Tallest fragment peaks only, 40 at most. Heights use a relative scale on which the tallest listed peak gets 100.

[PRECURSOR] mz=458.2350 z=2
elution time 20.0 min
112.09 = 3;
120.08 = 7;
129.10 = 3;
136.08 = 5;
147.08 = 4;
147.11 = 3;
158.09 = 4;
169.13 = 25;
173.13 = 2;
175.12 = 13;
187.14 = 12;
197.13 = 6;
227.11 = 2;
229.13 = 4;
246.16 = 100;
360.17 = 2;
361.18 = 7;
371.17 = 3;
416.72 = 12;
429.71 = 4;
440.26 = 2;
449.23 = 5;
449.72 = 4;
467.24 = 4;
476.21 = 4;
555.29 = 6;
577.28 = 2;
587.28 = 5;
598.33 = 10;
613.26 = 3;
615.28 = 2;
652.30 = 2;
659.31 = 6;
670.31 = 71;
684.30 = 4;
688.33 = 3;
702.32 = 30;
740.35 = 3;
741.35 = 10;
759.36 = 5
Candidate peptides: {"(+26.02)-GRSLDDAR": "more likely than not"}
Measured neutral mass: 914.455 Da
Matched peaks: {"y2": 246.16, "b6": 670.31, "y1": 175.12, "y7++": 416.72, "b7": 741.35, "y3": 361.18, "b5": 555.29, "parent-H2O++": 449.23, "y4": 476.21, "parent-NH3++": 449.72, "y1-NH3": 158.09, "y2-NH3": 229.13, "immonium R-NH3": 112.09, "b4": 440.26, "b6-H2O": 652.30}

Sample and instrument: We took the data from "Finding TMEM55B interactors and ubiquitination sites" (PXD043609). The sample derives from Homo sapiens. The study asks how the lysosomal protein TMEM55B coordinates cellular responses to oxidative stress. GFP-tagged TMEM55B (wild type or the PPXY-motif mutant P66A) was immunoprecipitated from U2OS cells treated with or without sodium arsenite, and the interactors and ubiquitination sites of TMEM55B were identified by mass spectrometry. Experimental condition: strain: U2OS; material: cells; genotype: overexpression of TMEM55B-GFP; extract: GFP immunoprecipitation, gel bands. For digestion, trypsin was used. The instrument in this experiment was Orbitrap Fusion Lumos; ions were fragmented by HCD.